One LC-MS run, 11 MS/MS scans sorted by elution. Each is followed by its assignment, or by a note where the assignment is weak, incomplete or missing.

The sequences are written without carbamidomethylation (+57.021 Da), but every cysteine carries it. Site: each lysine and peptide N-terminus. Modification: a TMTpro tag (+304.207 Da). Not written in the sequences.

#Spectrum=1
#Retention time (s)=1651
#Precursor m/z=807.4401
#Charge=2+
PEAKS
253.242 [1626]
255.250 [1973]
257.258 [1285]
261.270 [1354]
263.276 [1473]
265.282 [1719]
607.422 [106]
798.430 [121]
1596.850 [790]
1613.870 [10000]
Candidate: NENESEKR (confidence 60%)
Precursor neutral mass: 1612.866 Da
Labelled peaks: 607.422 is y2, 798.430 is p-H2O++, 1613.870 is p

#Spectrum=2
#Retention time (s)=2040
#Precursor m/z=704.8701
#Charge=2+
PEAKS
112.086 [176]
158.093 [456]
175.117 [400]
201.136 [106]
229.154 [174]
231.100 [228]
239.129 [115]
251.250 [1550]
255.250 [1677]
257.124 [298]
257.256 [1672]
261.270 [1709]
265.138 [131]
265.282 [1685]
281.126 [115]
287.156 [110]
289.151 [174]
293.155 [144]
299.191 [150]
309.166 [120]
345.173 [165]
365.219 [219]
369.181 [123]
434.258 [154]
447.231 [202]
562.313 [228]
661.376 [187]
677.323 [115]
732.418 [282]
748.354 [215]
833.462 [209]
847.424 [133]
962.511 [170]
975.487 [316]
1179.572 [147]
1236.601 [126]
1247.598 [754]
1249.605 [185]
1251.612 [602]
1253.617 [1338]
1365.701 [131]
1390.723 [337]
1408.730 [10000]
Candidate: EQVATEQGSR (confidence 90%)
Mods: only the fixed ones; Theoretical neutral mass: 1407.7279 Da; Cleavages seen: 7 of 9; From protein: Saccharopine dehydrogenase-like oxidoreductase (Sccpdh, A0A3L7HIG1); Species: Cricetulus griseus; Precursor neutral mass: 1407.726 Da; Order not fixed by the main ion series: Q7-S9
Labelled peaks: 112.086 is immonium R-NH3, 158.093 is y1-NH3, 175.117 is y1, 434.258 is b1, 447.231 is y4, 562.313 is b2, 661.376 is b3, 677.323 is y6, 732.418 is b4, 748.354 is y7, 833.462 is b5, 847.424 is y8, 962.511 is b6, 975.487 is y9, 1408.730 is p

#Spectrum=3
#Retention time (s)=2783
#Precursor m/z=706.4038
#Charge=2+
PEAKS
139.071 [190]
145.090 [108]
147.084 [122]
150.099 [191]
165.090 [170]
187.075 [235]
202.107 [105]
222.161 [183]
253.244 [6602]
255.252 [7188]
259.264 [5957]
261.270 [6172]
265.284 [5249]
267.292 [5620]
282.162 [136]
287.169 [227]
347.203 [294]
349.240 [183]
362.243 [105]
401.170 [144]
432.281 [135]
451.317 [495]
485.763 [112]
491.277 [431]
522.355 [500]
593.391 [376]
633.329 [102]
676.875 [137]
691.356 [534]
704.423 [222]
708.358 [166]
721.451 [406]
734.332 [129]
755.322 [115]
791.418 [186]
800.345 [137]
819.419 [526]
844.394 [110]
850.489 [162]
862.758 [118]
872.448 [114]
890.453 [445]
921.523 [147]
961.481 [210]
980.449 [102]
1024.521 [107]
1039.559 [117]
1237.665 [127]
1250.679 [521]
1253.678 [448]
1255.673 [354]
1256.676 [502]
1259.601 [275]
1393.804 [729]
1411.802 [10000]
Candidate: GEAEQAAK (confidence 90%)
Mods: only the fixed ones; Theoretical neutral mass: 1410.7964 Da; Cleavages seen: 6 of 7; Precursor neutral mass: 1410.793 Da; Order not fixed by the main ion series: G1-E2
Labelled peaks: 451.317 is y1, 491.277 is b2, 522.355 is y2, 593.391 is y3, 691.356 is b4, 704.423 is y4-NH3, 721.451 is y4, 791.418 is a5, 819.419 is b5, 850.489 is y5, 872.448 is b6-H2O, 890.453 is b6, 921.523 is y6, 961.481 is b7, 1411.802 is p

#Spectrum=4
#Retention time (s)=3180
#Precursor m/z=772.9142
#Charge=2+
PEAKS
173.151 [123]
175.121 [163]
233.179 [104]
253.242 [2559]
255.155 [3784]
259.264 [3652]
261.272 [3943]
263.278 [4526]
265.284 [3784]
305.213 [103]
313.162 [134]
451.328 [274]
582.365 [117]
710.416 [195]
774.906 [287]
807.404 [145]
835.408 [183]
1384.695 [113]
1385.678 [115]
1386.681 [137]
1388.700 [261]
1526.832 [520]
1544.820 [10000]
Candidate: TEGNEQMK (confidence 90%)
Mods: only the fixed ones; Theoretical neutral mass: 1543.8161 Da; Cleavages seen: 3 of 7; From protein: Small glutamine-rich tetratricopeptide repeat-containing protein alpha (Sgta, A0A9J7G5B3); Species: Cricetulus griseus; Precursor neutral mass: 1543.814 Da; Order not fixed by the main ion series: T1-E5
Labelled peaks: 305.213 is intact tag, 451.328 is y1, 582.365 is y2, 710.416 is y3, 835.408 is b5, 1544.820 is p

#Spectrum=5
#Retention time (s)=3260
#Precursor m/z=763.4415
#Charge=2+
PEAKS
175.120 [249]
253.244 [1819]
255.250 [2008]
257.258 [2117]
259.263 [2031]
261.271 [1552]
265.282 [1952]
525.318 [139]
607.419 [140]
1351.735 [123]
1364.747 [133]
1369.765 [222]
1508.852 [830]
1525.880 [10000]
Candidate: GDEALEKR (confidence 90%)
Mods: only the fixed ones; Theoretical neutral mass: 1524.8757 Da; Cleavages seen: 3 of 7; Precursor neutral mass: 1524.868 Da; Order not fixed by the main ion series: G1-D2, E3-E6
Labelled peaks: 175.120 is y1, 525.318 is y6++, 607.419 is y2, 1525.880 is p

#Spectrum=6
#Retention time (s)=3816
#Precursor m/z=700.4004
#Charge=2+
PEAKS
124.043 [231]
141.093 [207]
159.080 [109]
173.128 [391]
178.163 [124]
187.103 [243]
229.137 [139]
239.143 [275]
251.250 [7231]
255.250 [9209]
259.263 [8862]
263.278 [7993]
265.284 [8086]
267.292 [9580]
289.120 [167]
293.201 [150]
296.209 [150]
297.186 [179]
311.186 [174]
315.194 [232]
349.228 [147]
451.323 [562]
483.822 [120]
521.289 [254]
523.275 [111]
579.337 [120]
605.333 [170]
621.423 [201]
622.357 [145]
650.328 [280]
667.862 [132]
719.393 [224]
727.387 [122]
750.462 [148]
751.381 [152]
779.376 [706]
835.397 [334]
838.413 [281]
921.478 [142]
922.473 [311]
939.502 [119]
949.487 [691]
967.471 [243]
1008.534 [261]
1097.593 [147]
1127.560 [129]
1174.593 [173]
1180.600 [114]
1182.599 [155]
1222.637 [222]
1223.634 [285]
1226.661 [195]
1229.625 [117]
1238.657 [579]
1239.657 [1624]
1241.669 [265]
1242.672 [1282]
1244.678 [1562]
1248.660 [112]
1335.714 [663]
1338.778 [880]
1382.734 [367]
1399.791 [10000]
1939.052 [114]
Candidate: SEEEGLK (confidence 90%)
Mods: only the fixed ones; Theoretical neutral mass: 1398.7852 Da; Cleavages seen: 5 of 6; From protein: Eukaryotic translation initiation factor 5B (Eif5b, A0A8C2LV21); Species: Cricetulus griseus; Precursor neutral mass: 1398.786 Da; Order not fixed by the main ion series: G5-L6
Labelled peaks: 451.323 is y1, 521.289 is b2, 621.423 is y3, 650.328 is b3, 750.462 is y4, 751.381 is a4, 779.376 is b4, 921.478 is a6, 949.487 is b6, 1008.534 is y6, 1399.791 is p

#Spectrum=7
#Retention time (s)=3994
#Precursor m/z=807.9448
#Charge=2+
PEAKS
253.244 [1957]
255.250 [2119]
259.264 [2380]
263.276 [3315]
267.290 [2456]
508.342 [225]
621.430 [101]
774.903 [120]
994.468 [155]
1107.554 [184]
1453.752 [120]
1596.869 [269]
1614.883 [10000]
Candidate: DTASGEEIGK (confidence 60%)
Precursor neutral mass: 1613.875 Da
Labelled peaks: 508.342 is y2, 621.430 is y3, 994.468 is b7, 1107.554 is b8, 1614.883 is p

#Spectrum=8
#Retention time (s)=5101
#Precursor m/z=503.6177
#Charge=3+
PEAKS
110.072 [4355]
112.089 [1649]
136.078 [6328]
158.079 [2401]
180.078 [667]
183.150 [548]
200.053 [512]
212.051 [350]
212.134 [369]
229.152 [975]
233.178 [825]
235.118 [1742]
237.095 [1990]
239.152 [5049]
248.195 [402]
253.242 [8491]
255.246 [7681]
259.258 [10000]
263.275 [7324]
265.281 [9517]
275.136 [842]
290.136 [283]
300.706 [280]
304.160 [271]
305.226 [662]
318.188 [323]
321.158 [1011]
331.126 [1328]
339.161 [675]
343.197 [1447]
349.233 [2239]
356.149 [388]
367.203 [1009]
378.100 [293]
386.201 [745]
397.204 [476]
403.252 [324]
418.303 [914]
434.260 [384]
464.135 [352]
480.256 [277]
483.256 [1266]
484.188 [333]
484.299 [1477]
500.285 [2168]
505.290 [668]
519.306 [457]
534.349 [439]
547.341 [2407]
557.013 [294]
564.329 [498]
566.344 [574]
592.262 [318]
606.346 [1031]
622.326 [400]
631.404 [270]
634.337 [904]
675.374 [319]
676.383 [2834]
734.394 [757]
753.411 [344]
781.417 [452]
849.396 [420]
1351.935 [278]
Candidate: LEEVPHPLDR (confidence 90%)
Mods: only the fixed ones; Theoretical neutral mass: 1507.8319 Da; Cleavages seen: 5 of 9; Precursor neutral mass: 1507.831 Da; Order not fixed by the main ion series: P5-H6, P7-R10
Labelled peaks: 110.072 is immonium H, 386.201 is y3-NH3, 418.303 is b1, 483.256 is y4-NH3, 500.285 is y4, 505.290 is b6++, 547.341 is b2, 676.383 is b3, 734.394 is y6

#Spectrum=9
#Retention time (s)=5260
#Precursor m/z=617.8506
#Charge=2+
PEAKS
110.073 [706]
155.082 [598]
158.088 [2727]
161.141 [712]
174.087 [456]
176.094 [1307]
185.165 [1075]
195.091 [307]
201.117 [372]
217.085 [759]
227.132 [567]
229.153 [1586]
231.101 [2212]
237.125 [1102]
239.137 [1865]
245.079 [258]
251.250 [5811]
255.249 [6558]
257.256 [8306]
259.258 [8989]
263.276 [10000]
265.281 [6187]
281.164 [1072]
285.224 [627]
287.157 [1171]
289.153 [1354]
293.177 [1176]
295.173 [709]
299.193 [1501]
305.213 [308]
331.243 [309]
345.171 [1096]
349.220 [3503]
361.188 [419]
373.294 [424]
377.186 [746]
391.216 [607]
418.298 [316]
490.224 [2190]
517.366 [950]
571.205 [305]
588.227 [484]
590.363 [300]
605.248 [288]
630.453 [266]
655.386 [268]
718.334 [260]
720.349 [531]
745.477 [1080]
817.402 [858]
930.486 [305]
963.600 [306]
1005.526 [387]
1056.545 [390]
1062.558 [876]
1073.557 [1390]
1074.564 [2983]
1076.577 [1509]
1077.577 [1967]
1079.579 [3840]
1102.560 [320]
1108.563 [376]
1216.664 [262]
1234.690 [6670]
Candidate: LVDIEDAR (confidence 50%); or LVIDEDAR (confidence 35%)
Two adjacent residues could be the other way round.
Precursor neutral mass: 1233.687 Da
Labelled peaks, taking the likeliest candidate: 305.213 is intact tag, 418.298 is b1, 490.224 is y4, 517.366 is b2, 718.334 is y6, 745.477 is b4, 817.402 is y7, 1234.690 is p

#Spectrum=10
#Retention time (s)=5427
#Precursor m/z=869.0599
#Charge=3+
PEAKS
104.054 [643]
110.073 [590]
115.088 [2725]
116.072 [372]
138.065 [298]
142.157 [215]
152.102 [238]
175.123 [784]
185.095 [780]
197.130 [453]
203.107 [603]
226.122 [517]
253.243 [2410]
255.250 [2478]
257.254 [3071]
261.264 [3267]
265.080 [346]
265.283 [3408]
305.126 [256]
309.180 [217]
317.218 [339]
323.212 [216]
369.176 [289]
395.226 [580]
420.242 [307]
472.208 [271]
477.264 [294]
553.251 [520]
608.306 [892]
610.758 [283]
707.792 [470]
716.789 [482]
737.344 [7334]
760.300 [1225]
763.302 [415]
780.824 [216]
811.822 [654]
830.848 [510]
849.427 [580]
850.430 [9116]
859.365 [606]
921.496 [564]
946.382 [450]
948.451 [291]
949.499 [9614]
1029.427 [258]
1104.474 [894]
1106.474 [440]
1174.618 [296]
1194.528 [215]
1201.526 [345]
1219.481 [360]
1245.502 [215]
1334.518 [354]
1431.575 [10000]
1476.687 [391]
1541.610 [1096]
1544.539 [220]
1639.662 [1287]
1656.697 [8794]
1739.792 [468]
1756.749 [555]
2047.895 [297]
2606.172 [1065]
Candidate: DGMELVPQPDDGTSVCQCHR (confidence 99%)
Mods: only the fixed ones; Theoretical neutral mass: 2604.1691 Da; Cleavages seen: 14 of 19; Precursor neutral mass: 2604.158 Da; Order not fixed by the main ion series: P7-Q8, G12-T13, C16-Q17, C18-R20
Labelled peaks: 104.054 is immonium M, 110.073 is immonium H, 197.130 is VP internal, 420.242 is b1, 472.208 is y3, 477.264 is b2, 608.306 is b3, 737.344 is b4, 760.300 is y5, 850.430 is b5, 859.365 is y6, 946.382 is y7, 949.499 is b6, 1029.427 is y8-H2O, 1104.474 is y9, 1174.618 is b8, 1219.481 is y10, 1334.518 is y11, 1431.575 is y12, 1541.610 is y13-H2O, 1639.662 is y14-NH3, 1656.697 is y14

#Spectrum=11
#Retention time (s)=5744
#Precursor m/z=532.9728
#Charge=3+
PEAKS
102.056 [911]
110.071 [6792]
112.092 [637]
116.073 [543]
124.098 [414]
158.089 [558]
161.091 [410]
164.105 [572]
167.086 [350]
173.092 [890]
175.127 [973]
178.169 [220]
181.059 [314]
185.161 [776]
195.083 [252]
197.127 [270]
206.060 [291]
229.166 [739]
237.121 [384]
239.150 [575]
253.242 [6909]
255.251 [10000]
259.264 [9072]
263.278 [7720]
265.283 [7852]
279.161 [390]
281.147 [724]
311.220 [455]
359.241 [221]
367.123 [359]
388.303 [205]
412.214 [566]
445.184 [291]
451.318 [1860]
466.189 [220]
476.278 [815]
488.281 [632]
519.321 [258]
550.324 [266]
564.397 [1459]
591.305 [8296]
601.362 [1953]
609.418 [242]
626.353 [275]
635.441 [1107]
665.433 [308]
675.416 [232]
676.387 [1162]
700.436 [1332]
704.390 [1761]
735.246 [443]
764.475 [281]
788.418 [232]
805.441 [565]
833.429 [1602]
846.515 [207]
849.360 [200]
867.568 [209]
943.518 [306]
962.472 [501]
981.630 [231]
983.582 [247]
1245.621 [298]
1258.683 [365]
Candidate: NGDLEEALK (confidence 99%)
Mods: only the fixed ones; Theoretical neutral mass: 1595.9016 Da; Cleavages seen: 7 of 8; From protein: DNA excision repair protein ERCC-6-like (Ercc6l, G3I0H1); Species: Cricetulus griseus; Precursor neutral mass: 1595.897 Da; Order not fixed by the main ion series: N1-G2
Labelled peaks: 102.056 is immonium E, 451.318 is y1, 476.278 is b2, 564.397 is y2, 591.305 is b3, 635.441 is y3, 704.390 is b4, 764.475 is y4, 833.429 is b5, 962.472 is b6

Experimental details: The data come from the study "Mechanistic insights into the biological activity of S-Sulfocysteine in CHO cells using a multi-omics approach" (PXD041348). This sample is of Cricetulus griseus origin. Sample details: run type: fraction series; strain: CHO-K1 GS; material: cells; extract: tryptic peptides, high pH reversed-phase fraction; fraction: fraction 1. Proteolytic enzyme: trypsin. Run on timsTOF Pro.